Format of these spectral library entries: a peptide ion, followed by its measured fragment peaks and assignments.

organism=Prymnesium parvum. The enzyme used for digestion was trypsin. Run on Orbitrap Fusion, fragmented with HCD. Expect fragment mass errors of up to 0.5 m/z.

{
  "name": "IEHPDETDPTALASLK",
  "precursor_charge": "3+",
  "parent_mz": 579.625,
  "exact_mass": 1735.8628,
  "ions": [[147.12,555,"y1+"],[156.09,225],[171.17,701],[175.15,254],[181.07,217],[183.15,425],[185.17,310],[199.12,559],[211.11,325],[213.11,274],[215.18,251,"a2+"],[217.00,346],[243.18,321,"b2+"],[267.10,224],[347.21,323,"y3+"],[355.23,231],[380.28,926,"b3+"],[400.77,836,"y8++"],[402.63,218],[418.22,255,"y4+"],[523.34,753],[531.42,554,"y5+"],[558.18,559],[602.41,663,"y6+"],[603.38,260,"y6+ 13C"],[695.29,337],[703.43,889,"y7+"],[704.31,247,"y7+ 13C"],[713.47,431],[714.50,288],[721.51,269],[782.48,264,"y8-H2O+"],[800.55,700,"y8+"],[801.40,246,"y8+ 13C"],[835.52,428],[937.35,1000,"b8+"],[938.33,321,"b8+ 13C"],[948.53,326],[960.67,208],[969.45,337]]
}
Chance of being right: 99%